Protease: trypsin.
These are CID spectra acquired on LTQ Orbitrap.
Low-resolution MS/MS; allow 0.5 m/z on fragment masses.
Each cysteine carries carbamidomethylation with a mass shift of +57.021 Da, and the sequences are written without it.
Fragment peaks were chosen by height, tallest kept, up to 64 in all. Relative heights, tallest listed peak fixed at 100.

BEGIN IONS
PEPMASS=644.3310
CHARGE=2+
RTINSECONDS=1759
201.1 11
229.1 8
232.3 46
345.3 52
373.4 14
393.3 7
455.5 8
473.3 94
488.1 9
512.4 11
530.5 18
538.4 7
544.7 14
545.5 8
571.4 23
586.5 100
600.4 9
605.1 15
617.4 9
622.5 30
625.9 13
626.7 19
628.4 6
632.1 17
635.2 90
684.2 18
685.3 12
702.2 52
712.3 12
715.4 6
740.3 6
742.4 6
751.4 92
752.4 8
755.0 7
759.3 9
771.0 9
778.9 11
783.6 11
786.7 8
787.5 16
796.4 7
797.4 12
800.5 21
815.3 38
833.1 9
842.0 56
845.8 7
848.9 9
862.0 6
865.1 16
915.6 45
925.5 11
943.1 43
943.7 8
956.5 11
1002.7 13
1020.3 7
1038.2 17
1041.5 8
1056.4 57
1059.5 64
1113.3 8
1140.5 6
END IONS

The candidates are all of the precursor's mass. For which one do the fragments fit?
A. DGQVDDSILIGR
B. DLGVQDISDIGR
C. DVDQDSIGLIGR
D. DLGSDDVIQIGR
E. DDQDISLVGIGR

D = DLGSDDVIQIGR.

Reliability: very strong, 99%
Peak annotations:
y5 586.5
y4 473.3
precursor-H2O^2+ 635.2
y10 1059.5
b10 1056.4
y3 345.3
b7 702.2
y2 232.3
y8 915.6
b8 815.3
y7 800.5
y10^2+ 530.5
b7-H2O 684.2
b4 373.4
y9 1002.7
b8-H2O 797.4
b9-H2O 925.5
a2 201.1
b5 488.1
b2 229.1
y4-H2O 455.5
b9 943.7
y10-H2O 1041.5